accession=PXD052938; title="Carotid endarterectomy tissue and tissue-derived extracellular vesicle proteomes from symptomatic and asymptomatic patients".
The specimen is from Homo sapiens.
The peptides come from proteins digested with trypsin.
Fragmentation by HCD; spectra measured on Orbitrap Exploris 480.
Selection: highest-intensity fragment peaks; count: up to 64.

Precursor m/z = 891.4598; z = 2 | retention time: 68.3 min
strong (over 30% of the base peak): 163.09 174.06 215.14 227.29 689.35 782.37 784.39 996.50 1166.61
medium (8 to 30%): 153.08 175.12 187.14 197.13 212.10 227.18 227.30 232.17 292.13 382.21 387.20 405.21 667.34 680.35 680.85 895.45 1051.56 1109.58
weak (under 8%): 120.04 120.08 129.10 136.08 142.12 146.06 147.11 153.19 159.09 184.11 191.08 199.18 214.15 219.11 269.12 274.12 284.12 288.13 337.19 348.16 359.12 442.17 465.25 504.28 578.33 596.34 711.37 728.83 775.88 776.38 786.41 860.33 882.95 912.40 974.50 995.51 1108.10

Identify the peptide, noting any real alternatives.
- ITW(kyn)PNGLTLDYVTER (confidence 90%)

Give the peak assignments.
imm. Y = 136.08; imm. W = 159.09; y1 = 175.12; PN-28 internal = 184.11; a2 = 187.14; b2-18 = 197.13; PN internal = 212.10; b2 = 215.14; PNG internal = 269.12; TW(kyn)-18 internal = 274.12; W(kyn)P internal = 288.13; TW(kyn) internal = 292.13; PNGL internal = 382.21; b3-18 = 387.20; b3 = 405.21; y4 = 504.28; PNGLTL internal = 596.34; y5 = 667.34; y12-18(2+) = 680.35; y12-17(2+) = 680.85; y12(2+) = 689.35; y13-17(2+) = 775.88; y13-17(2+) M+1 = 776.38; y6 = 782.37; y13(2+) = 784.39; b7 = 786.41; p-17(2+) = 882.95; y7 = 895.45; y8 = 996.50; y9 = 1109.58; y10 = 1166.61

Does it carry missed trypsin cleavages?
The peptide contains none.

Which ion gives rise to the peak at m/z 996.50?
What appears at m/z 996.50 is y8, namely the last 8 residues (TLDYVTER), charge 1+.

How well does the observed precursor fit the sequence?
By calculation the m/z is 891.4571, which means an error of +3.1 ppm.

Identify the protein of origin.
Prolow-density lipoprotein receptor-related protein 1 (LRP1, Q07954), residues 3188 to 3202.